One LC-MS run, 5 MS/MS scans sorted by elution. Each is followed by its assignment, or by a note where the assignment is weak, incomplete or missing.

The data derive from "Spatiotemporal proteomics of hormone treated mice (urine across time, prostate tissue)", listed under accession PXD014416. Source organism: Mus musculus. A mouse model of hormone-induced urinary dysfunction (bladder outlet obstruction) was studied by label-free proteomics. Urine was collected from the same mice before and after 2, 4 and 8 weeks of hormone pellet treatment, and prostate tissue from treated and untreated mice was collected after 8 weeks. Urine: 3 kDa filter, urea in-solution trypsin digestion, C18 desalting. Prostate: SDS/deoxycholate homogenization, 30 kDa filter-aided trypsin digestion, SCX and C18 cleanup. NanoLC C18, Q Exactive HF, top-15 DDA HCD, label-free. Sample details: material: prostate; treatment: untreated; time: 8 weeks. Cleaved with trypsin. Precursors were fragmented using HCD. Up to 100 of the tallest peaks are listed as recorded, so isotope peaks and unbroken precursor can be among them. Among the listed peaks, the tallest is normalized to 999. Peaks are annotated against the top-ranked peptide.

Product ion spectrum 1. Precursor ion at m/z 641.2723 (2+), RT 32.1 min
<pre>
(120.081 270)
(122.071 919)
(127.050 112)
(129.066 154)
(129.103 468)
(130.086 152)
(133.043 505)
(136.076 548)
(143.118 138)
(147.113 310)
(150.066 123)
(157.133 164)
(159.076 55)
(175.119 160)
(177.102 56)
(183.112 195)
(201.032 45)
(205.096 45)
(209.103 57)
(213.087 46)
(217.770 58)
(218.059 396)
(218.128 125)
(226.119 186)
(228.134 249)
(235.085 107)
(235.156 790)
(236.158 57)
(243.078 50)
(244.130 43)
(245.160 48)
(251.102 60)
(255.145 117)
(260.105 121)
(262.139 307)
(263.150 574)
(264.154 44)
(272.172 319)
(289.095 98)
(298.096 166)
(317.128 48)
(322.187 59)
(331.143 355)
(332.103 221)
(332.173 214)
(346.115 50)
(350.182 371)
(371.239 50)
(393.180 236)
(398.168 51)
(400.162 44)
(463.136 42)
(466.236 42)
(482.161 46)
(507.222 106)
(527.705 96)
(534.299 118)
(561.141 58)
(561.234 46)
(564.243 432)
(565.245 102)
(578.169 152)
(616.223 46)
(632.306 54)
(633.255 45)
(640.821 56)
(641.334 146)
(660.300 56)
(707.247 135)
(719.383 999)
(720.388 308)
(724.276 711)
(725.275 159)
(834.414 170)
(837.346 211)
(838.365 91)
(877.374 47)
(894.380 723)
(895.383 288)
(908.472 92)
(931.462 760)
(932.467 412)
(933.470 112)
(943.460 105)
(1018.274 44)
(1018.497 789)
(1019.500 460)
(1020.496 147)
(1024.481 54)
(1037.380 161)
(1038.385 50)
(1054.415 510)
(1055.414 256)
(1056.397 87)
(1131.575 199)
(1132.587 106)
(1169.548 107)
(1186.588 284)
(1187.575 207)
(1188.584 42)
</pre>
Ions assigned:
m/z 147.113: y(1)
m/z 262.139: y(2)
m/z 393.180: y(3)
m/z 507.222: y(4)
m/z 564.243: y(5)
m/z 724.276: y(6)
m/z 894.380: y(8)
m/z 1054.415: y(9)
m/z 527.705: y(9)(2+)
m/z 129.066: b(2)
m/z 228.134: b(3)
m/z 129.103: y(1)-18
m/z 130.086: y(1)-17
m/z 244.130: y(2)-18
m/z 707.247: y(6)-17
m/z 1037.380: y(9)-17
m/z 317.128: int. VC(cam)G
m/z 331.143: int. AVC(cam)
m/z 332.103: int. C(cam)GN
m/z 133.043: immonium C(cam)
m/z 565.245: y(5) M+1
m/z 725.275: y(6) M+1
m/z 895.383: y(8) M+1
m/z 1038.385: y(9)-17 M+1
m/z 1055.414: y(9) M+1
Interpretation: GAVC(cam)GLC(cam)GNMDK (prob. 99%)
Monoisotopic mass: 1280.5312 Da | Explained intensity: 33% | Backbone bonds with an ion: 9 of 11

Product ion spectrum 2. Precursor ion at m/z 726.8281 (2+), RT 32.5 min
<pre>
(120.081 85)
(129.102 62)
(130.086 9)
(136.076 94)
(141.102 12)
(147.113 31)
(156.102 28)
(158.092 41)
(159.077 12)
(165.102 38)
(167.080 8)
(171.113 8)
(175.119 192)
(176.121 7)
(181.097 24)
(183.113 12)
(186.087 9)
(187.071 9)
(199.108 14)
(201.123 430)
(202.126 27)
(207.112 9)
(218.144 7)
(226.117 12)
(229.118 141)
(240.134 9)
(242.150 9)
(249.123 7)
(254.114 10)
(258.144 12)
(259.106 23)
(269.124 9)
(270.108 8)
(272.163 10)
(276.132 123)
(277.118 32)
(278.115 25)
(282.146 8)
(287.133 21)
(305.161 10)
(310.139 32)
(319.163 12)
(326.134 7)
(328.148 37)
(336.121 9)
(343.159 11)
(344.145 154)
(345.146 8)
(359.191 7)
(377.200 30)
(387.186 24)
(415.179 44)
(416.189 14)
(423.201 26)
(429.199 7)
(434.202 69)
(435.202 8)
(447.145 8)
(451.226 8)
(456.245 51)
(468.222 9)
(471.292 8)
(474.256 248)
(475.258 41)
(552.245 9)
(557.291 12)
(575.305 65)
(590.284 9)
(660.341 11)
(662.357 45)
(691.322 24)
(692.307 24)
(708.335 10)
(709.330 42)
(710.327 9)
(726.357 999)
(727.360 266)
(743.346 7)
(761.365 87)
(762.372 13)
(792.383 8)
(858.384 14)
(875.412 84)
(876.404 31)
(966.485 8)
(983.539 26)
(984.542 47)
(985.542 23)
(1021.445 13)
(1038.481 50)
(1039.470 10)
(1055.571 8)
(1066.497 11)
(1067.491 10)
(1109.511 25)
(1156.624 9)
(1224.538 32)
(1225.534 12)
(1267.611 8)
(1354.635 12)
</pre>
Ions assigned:
m/z 147.113: y(1)
m/z 377.200: y(3)
m/z 474.256: y(4)
m/z 575.305: y(5)
m/z 761.365: y(7)
m/z 875.412: y(8)
m/z 1038.481: y(9)
m/z 1109.511: y(10)
m/z 1224.538: y(11)
m/z 229.118: b(2)
m/z 344.145: b(3)
m/z 415.179: b(4)
m/z 129.102: y(1)-18
m/z 130.086: y(1)-17
m/z 258.144: y(2)-18
m/z 359.191: y(3)-18
m/z 456.245: y(4)-18
m/z 557.291: y(5)-18
m/z 858.384: y(8)-17
m/z 429.199: y(8)-18(2+)
m/z 1021.445: y(9)-17
m/z 326.134: b(3)-18
m/z 201.123: a(2)
m/z 387.186: a(4)
m/z 159.077: int. N(deam)A-28
m/z 171.113: int. TP-28
m/z 181.097: int. TP-18
m/z 187.071: int. N(deam)A
m/z 199.108: int. TP
m/z 278.115: int. YN
m/z 310.139: int. ETP-18
m/z 328.148: int. ETP
m/z 136.076: immonium Y
m/z 202.126: a(2) M+1
m/z 345.146: b(3) M+1
m/z 475.258: y(4) M+1
m/z 762.372: y(7) M+1
m/z 1225.534: y(11) M+1
Interpretation: DIN(deam)AYNGETPTEK (prob. 99%)
Monoisotopic mass: 1451.6416 Da | Explained intensity: 44% | Backbone bonds with an ion: 9 of 12

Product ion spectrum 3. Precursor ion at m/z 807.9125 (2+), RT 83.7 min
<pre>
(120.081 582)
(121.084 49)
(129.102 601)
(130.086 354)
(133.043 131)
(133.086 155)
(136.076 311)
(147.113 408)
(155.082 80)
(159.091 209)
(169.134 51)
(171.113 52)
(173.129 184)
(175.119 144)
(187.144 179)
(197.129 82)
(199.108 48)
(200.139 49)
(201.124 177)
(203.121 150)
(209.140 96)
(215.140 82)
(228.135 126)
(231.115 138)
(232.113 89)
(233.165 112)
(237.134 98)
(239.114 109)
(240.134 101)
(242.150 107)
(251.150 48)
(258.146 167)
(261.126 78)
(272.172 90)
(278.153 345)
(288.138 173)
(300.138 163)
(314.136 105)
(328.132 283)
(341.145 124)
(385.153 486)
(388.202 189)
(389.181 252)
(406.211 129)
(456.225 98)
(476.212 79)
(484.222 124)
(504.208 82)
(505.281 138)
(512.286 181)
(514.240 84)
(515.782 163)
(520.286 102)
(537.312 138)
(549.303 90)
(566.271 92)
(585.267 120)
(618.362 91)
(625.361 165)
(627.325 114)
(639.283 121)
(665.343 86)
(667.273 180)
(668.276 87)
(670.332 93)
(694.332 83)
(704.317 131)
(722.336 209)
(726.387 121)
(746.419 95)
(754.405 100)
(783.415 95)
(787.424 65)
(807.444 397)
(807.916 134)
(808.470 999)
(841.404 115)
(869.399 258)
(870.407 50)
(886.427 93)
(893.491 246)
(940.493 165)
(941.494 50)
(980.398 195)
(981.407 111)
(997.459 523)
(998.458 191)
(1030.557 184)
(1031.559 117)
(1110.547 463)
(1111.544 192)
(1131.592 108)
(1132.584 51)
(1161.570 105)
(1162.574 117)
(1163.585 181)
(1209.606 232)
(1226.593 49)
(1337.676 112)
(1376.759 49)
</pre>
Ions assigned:
m/z 147.113: y(1)
m/z 278.153: y(2)
m/z 406.211: y(3)
m/z 505.281: y(4)
m/z 618.362: y(5)
m/z 746.419: y(6)
m/z 893.491: y(7)
m/z 1030.557: y(8)
m/z 515.782: y(8)(2+)
m/z 1131.592: y(9)
m/z 328.132: b(3)
m/z 385.153: b(4)
m/z 484.222: b(5)
m/z 585.267: b(6)
m/z 722.336: b(7)
m/z 869.399: b(8)
m/z 997.459: b(9)
m/z 1110.547: b(10)
m/z 1209.606: b(11)
m/z 1337.676: b(12)
m/z 129.102: y(1)-18
m/z 130.086: y(1)-17
m/z 261.126: y(2)-17
m/z 388.202: y(3)-18
m/z 389.181: y(3)-17
m/z 704.317: b(7)-18
m/z 300.138: a(3)
m/z 456.225: a(5)
m/z 694.332: a(7)
m/z 841.404: a(8)
m/z 171.113: int. IG
m/z 173.129: int. VT-28
m/z 200.139: int. VQ-28
m/z 201.124: int. VT
m/z 228.135: int. VQ
m/z 239.114: int. TH
m/z 240.134: int. GVT-18
m/z 242.150: int. QL
m/z 258.146: int. GVT
m/z 514.240: int. THFQ
m/z 120.081: immonium F
m/z 121.084: immonium F M+1
m/z 870.407: b(8) M+1
m/z 998.458: b(9) M+1
m/z 1031.559: y(8) M+1
m/z 1111.544: b(10) M+1
Interpretation: C(pyrocam)AIGVTHFQLVQMK (prob. 70%); alternatively something else (prob. 30%)

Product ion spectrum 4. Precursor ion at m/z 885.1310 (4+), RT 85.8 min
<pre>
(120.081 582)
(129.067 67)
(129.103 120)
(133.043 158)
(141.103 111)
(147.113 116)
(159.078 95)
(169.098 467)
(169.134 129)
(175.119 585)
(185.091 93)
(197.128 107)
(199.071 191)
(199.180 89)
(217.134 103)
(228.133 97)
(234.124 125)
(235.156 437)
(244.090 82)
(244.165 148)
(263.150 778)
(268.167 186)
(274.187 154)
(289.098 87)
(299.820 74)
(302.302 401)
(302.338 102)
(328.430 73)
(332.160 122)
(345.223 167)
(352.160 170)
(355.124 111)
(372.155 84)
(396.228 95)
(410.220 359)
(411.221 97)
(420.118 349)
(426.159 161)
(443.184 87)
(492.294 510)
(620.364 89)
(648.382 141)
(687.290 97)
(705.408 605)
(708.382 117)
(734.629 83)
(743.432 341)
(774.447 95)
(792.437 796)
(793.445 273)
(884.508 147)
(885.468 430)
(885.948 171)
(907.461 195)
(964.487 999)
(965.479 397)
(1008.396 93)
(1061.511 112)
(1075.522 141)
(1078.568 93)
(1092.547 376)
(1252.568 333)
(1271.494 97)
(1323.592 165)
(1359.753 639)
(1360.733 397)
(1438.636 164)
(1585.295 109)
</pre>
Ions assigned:
m/z 175.119: y(1)
m/z 274.187: y(2)
m/z 345.223: y(3)
m/z 492.294: y(4)
m/z 648.382: y(6)
m/z 705.408: y(7)
m/z 792.437: y(8)
m/z 907.461: y(9)
m/z 964.487: y(10)
m/z 1092.547: y(11)
m/z 1252.568: y(12)
m/z 1323.592: y(13)
m/z 1438.636: y(14)
m/z 1008.396: b(9)
m/z 1075.522: y(11)-17
m/z 199.071: b(2)-18
m/z 141.103: int. PA-28
m/z 169.098: int. PA
m/z 185.091: int. SP
m/z 228.133: int. VQ
m/z 244.090: int. QD
m/z 268.167: int. PAV
m/z 289.098: int. C(cam)Q
m/z 332.160: int. SPF
m/z 420.118: int. C(cam)SGD
m/z 120.081: immonium F
m/z 133.043: immonium C(cam)
m/z 793.445: y(8) M+1
Interpretation: DTSPFSQNMFC(cam)SGDPAVQQDAC(cam)QGDSGGVFAVR with an M+2 precursor (prob. 85%); alternatively something else (prob. 15%)
Monoisotopic mass: 3534.4875 Da | Explained intensity: 52% | Backbone bonds with an ion: 14 of 32

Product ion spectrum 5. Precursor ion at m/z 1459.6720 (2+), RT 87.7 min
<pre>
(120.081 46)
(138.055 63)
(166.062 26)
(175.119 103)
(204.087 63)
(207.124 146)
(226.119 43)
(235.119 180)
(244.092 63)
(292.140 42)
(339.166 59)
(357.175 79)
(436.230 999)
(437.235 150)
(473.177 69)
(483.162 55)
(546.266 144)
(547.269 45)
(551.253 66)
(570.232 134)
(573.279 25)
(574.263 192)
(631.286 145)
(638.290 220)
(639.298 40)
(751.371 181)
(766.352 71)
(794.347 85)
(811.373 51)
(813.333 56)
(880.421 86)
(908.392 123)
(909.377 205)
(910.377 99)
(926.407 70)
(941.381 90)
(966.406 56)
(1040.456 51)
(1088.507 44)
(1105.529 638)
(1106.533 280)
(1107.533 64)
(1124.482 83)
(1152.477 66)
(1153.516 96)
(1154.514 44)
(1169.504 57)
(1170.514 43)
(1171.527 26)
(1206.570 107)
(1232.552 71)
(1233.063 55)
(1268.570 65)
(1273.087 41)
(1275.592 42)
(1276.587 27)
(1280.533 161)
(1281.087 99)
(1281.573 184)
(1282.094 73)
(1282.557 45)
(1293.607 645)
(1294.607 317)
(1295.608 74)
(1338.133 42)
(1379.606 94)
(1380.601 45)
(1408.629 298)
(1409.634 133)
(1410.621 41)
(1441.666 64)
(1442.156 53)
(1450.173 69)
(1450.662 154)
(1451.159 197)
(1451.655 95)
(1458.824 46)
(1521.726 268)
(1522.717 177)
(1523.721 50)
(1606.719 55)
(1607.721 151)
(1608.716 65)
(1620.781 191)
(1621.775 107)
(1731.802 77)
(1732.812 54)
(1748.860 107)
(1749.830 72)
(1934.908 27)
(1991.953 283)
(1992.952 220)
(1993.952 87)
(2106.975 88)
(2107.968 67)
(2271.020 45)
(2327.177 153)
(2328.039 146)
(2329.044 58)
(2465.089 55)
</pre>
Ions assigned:
m/z 175.119: y(1)
m/z 436.230: y(4)
m/z 551.253: y(5)
m/z 638.290: y(6)
m/z 751.371: y(7)
m/z 880.421: y(8)
m/z 1105.529: y(10)
m/z 1206.570: y(11)
m/z 1293.607: y(12)
m/z 1408.629: y(13)
m/z 1521.726: y(14)
m/z 1620.781: y(15)
m/z 1748.860: y(16)
m/z 1934.908: y(17)
m/z 1991.953: y(18)
m/z 2106.975: y(19)
m/z 1232.552: y(22)(2+)
m/z 1281.087: y(23)(2+)
m/z 244.092: b(2)
m/z 357.175: b(3)
m/z 811.373: b(7)
m/z 926.407: b(8)
m/z 1169.504: b(10)
m/z 1088.507: y(10)-17
m/z 1275.592: y(12)-18
m/z 1731.802: y(16)-17
m/z 339.166: b(3)-18
m/z 573.279: b(5)-18
m/z 574.263: b(5)-17
m/z 631.286: b(6)-17
m/z 794.347: b(7)-17
m/z 908.392: b(8)-18
m/z 909.377: b(8)-17
m/z 966.406: b(9)-17
m/z 1152.477: b(10)-17
m/z 1280.533: b(11)-17
m/z 1379.606: b(12)-17
m/z 1606.719: b(14)-18
m/z 1607.721: b(14)-17
m/z 2465.089: b(22)-17
m/z 1450.173: precursor-18(2+)
m/z 1450.662: precursor-17(2+)
m/z 207.124: int. PH-28
m/z 226.119: int. PQ
m/z 235.119: int. PH
m/z 292.140: int. PHG
m/z 473.177: int. HGYD
m/z 570.232: int. PHGYD
m/z 120.081: immonium F
m/z 437.235: y(4) M+1
m/z 639.298: y(6) M+1
m/z 910.377: b(8)-17 M+1
m/z 1106.533: y(10) M+1
m/z 1107.533: y(10) M+2
m/z 1170.514: b(10) M+1
m/z 1171.527: b(10) M+2
m/z 1233.063: y(22)(2+) M+1
m/z 1276.587: y(12)-18 M+1
m/z 1294.607: y(12) M+1
m/z 1295.608: y(12) M+2
m/z 1380.601: b(12)-17 M+1
m/z 1409.634: y(13) M+1
m/z 1451.159: precursor-17(2+) M+1
m/z 1451.655: precursor-17(2+) M+2
m/z 1522.717: y(14) M+1
m/z 1523.721: y(14) M+2
m/z 1608.716: b(14)-17 M+1
m/z 1621.775: y(15) M+1
m/z 1732.812: y(16)-17 M+1
m/z 1992.952: y(18) M+1
m/z 1993.952: y(18) M+2
m/z 2107.968: y(19) M+1
Interpretation: QDLPHGYDGWQVLDSTPQEISDGGFR with an M+1 precursor (prob. 99%)
Monoisotopic mass: 2916.3315 Da | Explained intensity: 83% | Backbone bonds with an ion: 19 of 25